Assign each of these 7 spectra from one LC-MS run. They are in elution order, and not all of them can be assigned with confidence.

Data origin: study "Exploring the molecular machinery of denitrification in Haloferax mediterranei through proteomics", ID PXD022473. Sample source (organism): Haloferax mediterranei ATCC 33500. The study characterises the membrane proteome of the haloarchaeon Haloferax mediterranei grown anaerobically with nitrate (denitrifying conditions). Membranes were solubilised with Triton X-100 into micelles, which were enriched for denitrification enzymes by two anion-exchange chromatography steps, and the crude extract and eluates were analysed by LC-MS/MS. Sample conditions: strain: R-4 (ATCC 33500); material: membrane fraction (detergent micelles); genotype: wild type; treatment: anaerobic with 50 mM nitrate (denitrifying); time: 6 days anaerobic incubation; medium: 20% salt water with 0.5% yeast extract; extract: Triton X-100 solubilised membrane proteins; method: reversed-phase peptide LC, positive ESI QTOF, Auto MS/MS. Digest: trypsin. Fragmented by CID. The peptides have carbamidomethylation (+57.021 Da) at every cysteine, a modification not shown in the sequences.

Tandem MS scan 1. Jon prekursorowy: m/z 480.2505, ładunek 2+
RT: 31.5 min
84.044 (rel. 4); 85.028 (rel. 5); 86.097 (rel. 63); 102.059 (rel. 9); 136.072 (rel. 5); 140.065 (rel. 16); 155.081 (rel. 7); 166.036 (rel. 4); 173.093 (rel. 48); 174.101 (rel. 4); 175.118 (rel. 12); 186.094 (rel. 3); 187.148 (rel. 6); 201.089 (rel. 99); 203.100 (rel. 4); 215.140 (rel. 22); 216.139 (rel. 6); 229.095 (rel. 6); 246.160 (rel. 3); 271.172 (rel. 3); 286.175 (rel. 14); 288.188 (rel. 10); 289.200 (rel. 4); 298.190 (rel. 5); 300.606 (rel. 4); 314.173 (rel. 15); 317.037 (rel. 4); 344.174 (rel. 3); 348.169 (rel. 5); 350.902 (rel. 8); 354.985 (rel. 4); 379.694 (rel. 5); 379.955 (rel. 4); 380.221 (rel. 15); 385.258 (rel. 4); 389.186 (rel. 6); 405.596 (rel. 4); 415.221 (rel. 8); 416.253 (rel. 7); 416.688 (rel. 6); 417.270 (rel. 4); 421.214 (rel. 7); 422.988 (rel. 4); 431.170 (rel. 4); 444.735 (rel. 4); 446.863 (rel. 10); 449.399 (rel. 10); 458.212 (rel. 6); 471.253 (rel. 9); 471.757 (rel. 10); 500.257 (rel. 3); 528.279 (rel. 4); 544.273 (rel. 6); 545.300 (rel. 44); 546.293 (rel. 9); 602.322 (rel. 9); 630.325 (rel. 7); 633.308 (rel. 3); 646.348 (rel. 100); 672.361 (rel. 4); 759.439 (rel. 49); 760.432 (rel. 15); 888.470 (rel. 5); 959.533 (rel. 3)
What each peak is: none
Peptide candidates: no reliable match

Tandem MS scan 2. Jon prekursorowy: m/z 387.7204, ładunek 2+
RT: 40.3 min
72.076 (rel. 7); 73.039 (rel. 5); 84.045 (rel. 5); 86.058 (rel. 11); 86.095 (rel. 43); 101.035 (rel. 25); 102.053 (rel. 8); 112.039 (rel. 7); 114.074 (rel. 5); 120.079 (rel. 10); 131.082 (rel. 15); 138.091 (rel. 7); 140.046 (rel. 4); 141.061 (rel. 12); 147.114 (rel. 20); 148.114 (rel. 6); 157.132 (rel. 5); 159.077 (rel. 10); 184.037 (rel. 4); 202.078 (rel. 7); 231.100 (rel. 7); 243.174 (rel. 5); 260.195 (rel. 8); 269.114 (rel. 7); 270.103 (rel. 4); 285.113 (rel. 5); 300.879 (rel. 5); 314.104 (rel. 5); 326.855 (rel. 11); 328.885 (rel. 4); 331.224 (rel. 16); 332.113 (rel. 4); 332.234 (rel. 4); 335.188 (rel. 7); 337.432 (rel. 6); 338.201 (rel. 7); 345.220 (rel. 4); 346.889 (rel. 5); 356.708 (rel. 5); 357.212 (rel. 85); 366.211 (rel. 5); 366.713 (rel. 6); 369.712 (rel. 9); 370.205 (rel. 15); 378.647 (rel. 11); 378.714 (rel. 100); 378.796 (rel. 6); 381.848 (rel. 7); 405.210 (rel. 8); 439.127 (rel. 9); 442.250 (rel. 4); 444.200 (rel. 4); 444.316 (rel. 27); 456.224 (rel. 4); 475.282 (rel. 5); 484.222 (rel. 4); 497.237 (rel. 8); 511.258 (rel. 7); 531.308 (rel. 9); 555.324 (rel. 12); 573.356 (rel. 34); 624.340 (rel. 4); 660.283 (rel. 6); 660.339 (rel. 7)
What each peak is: none
Peptide candidates: unassigned

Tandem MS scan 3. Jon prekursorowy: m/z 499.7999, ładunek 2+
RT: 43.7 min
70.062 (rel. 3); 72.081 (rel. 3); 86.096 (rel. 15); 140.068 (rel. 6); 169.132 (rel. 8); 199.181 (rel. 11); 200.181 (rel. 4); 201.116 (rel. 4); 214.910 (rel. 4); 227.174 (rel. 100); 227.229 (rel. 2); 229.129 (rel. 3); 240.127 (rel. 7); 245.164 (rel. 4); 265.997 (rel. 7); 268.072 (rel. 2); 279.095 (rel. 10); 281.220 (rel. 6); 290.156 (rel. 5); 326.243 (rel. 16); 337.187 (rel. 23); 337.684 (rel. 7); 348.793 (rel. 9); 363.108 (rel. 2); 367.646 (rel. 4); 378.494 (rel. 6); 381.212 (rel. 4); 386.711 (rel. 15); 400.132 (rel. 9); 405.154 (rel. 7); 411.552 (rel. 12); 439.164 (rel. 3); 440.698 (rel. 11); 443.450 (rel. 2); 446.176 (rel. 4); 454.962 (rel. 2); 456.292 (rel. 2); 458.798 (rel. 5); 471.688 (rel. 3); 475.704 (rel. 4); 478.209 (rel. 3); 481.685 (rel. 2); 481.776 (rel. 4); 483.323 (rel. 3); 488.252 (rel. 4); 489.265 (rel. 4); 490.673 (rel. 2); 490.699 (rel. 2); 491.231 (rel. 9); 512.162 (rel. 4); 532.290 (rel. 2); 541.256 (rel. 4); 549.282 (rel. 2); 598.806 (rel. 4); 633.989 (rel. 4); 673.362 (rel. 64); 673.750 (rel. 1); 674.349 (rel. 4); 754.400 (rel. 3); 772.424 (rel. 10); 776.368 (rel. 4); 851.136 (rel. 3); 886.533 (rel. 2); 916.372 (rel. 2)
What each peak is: none
Peptide candidates: none found

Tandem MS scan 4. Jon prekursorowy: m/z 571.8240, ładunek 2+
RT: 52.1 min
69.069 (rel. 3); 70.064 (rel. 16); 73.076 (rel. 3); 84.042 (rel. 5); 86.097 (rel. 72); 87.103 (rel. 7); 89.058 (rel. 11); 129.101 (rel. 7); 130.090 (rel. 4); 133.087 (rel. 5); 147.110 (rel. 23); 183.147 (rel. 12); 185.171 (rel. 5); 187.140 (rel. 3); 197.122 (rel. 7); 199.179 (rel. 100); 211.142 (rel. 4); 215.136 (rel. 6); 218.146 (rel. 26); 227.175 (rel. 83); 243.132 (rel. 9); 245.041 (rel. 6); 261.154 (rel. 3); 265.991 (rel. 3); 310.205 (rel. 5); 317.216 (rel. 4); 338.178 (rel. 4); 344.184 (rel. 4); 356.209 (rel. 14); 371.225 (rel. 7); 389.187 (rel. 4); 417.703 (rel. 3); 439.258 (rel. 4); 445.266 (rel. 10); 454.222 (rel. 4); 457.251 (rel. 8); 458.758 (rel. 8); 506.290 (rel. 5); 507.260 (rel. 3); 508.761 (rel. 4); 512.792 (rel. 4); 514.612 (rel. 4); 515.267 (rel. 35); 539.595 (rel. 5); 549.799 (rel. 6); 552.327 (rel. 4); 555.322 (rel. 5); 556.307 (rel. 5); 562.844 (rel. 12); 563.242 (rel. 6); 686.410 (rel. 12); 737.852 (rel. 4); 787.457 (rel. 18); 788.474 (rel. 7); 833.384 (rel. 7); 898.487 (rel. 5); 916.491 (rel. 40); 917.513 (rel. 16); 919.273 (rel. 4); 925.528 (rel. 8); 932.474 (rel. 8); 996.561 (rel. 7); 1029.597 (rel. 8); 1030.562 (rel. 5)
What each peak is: none
Peptide candidates: no confident match

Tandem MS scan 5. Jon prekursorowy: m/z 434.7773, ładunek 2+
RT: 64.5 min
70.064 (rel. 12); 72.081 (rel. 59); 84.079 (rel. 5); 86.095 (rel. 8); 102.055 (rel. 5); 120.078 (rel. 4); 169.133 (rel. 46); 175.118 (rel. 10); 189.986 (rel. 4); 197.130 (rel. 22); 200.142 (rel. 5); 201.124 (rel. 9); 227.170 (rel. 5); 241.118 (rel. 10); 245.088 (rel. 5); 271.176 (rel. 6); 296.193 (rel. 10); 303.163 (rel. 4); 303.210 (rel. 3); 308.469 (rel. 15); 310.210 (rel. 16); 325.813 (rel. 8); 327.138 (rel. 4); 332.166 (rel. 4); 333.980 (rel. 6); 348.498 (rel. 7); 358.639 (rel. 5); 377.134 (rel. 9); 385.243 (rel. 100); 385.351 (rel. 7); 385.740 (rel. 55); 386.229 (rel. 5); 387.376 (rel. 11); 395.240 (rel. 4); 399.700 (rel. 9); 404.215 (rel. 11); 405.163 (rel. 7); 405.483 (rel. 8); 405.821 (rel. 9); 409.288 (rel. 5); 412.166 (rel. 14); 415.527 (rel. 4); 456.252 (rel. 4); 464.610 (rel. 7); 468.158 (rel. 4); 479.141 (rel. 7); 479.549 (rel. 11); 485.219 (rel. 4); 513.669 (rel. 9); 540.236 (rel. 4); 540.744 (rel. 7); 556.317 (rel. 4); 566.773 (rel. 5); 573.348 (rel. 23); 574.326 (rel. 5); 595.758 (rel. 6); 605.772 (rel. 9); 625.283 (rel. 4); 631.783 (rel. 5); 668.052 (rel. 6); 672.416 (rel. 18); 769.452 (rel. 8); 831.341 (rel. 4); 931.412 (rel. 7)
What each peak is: 175.118 y1 +R; 573.348 y4 +IVW; 672.416 y5 +V; 385.243 y6++ +P; 197.130 b2 +VP; 296.193 b3 +V; 409.288 b4 +I; 556.317 y4-NH3; 169.133 a2; 310.210 int PVI; 70.064 imm(P); 72.081 imm(V); 86.095 imm(L/I)
Peptide candidates:
1. VPVIVWR (outside chance)

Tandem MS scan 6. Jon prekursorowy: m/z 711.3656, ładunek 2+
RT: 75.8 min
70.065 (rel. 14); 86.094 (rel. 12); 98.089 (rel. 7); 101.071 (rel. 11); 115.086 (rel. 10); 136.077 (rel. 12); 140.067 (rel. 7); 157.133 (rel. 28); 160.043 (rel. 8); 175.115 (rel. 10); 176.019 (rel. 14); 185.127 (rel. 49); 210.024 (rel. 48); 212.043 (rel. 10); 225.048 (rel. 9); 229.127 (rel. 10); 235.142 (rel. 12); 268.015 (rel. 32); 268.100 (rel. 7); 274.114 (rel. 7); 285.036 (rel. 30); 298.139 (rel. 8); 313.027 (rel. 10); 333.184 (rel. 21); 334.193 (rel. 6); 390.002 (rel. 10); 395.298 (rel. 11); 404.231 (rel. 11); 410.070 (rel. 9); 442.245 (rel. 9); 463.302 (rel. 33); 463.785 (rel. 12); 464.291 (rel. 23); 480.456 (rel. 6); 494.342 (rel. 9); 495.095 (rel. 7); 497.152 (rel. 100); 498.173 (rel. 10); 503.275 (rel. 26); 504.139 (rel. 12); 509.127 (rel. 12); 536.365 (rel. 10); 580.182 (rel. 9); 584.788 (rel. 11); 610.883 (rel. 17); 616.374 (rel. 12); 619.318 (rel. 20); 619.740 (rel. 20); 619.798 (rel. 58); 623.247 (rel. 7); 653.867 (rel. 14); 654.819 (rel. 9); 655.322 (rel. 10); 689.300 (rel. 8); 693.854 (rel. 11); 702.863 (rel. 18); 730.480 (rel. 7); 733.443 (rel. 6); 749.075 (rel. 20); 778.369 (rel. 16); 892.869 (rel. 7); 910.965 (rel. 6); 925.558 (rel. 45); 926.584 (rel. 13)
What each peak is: none
Peptide candidates: no confident match

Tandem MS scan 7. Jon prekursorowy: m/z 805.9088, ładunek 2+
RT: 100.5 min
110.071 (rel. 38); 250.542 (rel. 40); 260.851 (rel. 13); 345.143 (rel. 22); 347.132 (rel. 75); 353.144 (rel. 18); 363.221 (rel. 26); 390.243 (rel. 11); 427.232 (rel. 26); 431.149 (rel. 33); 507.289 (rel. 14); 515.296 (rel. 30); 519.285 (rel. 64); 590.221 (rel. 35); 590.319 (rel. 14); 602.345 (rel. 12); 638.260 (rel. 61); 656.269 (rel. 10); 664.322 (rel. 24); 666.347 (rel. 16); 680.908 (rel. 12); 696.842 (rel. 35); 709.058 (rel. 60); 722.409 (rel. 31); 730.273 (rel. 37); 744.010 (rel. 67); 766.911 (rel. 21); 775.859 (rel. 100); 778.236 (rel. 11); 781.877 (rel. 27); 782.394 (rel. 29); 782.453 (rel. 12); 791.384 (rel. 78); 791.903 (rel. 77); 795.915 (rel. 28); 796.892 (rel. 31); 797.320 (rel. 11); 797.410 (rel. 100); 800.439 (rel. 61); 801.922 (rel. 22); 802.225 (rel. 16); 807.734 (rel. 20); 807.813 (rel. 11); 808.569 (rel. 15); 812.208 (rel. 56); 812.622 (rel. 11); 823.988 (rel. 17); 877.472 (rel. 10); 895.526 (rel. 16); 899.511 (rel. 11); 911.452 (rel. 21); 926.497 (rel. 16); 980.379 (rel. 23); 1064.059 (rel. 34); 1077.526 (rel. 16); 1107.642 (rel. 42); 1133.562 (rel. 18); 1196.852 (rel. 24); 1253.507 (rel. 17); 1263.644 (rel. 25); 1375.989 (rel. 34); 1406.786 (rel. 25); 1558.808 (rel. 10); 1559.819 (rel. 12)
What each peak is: none
Peptide candidates: no peptide assigned